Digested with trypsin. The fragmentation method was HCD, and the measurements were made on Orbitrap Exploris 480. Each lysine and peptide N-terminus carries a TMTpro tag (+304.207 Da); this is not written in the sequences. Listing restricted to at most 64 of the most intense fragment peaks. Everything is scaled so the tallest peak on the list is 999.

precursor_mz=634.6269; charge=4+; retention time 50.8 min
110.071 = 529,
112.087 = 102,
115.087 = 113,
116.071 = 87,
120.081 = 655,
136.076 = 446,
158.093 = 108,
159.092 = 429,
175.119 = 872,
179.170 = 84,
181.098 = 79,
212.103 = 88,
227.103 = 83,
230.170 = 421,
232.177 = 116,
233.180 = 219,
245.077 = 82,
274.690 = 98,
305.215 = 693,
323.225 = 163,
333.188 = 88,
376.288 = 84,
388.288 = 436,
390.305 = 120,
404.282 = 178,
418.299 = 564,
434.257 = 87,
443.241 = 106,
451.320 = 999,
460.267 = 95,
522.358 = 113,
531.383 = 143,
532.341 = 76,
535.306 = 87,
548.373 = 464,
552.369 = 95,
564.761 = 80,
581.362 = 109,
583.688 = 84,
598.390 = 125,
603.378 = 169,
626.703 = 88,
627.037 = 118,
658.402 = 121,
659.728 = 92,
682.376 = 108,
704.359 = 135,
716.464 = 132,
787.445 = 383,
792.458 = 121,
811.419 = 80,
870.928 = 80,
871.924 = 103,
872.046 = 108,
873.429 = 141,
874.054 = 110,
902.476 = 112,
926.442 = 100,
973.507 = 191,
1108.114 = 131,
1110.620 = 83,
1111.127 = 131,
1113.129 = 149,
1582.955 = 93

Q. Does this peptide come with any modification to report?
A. Nope.

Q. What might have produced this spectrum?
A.
#1 VRDLTIQKADEVVWVR, firm

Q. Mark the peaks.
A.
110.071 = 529 n/a,
112.087 = 102 imm. R-NH3,
115.087 = 113 n/a,
116.071 = 87 n/a,
120.081 = 655 n/a,
136.076 = 446 n/a,
158.093 = 108 y_1-NH3+,
159.092 = 429 imm. W,
175.119 = 872 y_1+,
179.170 = 84 n/a,
181.098 = 79 n/a,
212.103 = 88 n/a,
227.103 = 83 n/a,
230.170 = 421 n/a,
232.177 = 116 n/a,
233.180 = 219 n/a,
245.077 = 82 n/a,
274.690 = 98 n/a,
305.215 = 693 whole tag,
323.225 = 163 n/a,
333.188 = 88 n/a,
376.288 = 84 a_1+,
388.288 = 436 n/a,
390.305 = 120 n/a,
404.282 = 178 b_1+,
418.299 = 564 n/a,
434.257 = 87 n/a,
443.241 = 106 y_3-NH3+,
451.320 = 999 n/a,
460.267 = 95 y_3+,
522.358 = 113 n/a,
531.383 = 143 n/a,
532.341 = 76 n/a,
535.306 = 87 n/a,
548.373 = 464 n/a,
552.369 = 95 n/a,
564.761 = 80 n/a,
581.362 = 109 n/a,
583.688 = 84 b_10+++,
598.390 = 125 n/a,
603.378 = 169 n/a,
626.703 = 88 b_11+++,
627.037 = 118 b_11+++ isotope,
658.402 = 121 y_5+,
659.728 = 92 b_12+++,
682.376 = 108 n/a,
704.359 = 135 n/a,
716.464 = 132 n/a,
787.445 = 383 y_6+,
792.458 = 121 n/a,
811.419 = 80 n/a,
870.928 = 80 n/a,
871.924 = 103 n/a,
872.046 = 108 n/a,
873.429 = 141 n/a,
874.054 = 110 n/a,
902.476 = 112 y_7+,
926.442 = 100 n/a,
973.507 = 191 y_8+,
1108.114 = 131 n/a,
1110.620 = 83 n/a,
1111.127 = 131 n/a,
1113.129 = 149 n/a,
1582.955 = 93 n/a

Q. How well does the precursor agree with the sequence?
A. That is an error of -1.8 ppm, since the calculated m/z is 634.6280.